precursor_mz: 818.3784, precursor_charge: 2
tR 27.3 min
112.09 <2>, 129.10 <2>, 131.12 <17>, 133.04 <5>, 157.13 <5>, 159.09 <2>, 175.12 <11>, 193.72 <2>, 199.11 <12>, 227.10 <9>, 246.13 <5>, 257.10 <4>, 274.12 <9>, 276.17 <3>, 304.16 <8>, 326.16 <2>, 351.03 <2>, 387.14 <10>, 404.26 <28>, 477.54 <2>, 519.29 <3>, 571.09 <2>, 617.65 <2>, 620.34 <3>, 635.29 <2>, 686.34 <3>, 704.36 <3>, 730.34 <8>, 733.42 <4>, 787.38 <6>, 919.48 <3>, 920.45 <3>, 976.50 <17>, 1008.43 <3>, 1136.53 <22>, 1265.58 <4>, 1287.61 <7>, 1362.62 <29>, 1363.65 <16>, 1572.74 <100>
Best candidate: IC(cam)PEC(cam)GGELTDTRK
Estimated probability: 99%
Alternatives: none
Share of listed intensity explained: 36%
Bonds covered: 9 of 13
Observed mass: 1634.742 Da
Fragment ions: 404.26 is y3, 519.29 is y4, 620.34 is y5, 733.42 is y6, 919.48 is y8, 976.50 is y9, 1136.53 is y10, 1265.58 is y11, 1362.62 is y12, 274.12 is b2, 129.10 is y1-H2O, 246.13 is a2, 112.09 is imm R-NH3, 133.04 is imm C(cam)

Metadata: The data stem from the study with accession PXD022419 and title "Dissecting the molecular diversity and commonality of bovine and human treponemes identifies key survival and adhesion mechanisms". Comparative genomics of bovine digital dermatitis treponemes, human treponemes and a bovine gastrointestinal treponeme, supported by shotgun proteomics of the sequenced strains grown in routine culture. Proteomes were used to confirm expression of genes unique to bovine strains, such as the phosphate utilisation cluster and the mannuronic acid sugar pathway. The sample: material: cell pellet. Enzyme used for proteolysis: trypsin. Run on Q Exactive.